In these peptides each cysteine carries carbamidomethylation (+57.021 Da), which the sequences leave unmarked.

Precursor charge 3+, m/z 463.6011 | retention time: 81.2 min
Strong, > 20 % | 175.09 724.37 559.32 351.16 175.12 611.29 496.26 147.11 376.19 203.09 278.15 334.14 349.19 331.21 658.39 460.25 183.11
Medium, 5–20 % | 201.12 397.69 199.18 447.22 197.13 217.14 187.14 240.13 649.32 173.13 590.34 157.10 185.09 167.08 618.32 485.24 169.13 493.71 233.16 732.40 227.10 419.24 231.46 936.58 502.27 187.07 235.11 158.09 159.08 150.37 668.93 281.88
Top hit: GKGEFVLVVEGVR
Certainty: 99%
Not ruled out: nothing close
Modifications: none
Elemental formula: C63H105N17O18
Theoretical neutral mass: 1387.7823 Da
Precursor error: -0.6 ppm
Share of listed intensity explained: 18%
Backbone bonds with an ion: 6 of 12
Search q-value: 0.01
Organism: Cupriavidus metallidurans
Neutral mass: 1387.781 Da
Stretches of unproven order: G1-V6, G11-V12
Assignments: y(1)-NH3 at 158.09 | y(1) at 175.12 | y(3) at 331.21 | y(4) at 460.25 | y(5) at 559.32 | b(6) at 618.32 | y(6) at 658.39
Likely interfering peptide: AMLDFAMK, 2+, precursor 463.73. Ions: y(1) at 147.11 | b(2) at 203.09 | y(2) at 278.15 | y(3) at 349.19 | y(4) at 496.26 | y(5) at 611.29 | y(6) at 724.37

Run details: Sample species: Cupriavidus metallidurans CH34. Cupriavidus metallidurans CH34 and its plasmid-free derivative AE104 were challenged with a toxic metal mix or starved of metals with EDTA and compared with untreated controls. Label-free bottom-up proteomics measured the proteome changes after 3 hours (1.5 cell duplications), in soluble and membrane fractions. Recorded for this sample: medium: Tris-buffered mineral salt medium with sodium gluconate. Digestion enzyme: trypsin. Precursors were fragmented using HCD; instrument: Orbitrap Exploris 480.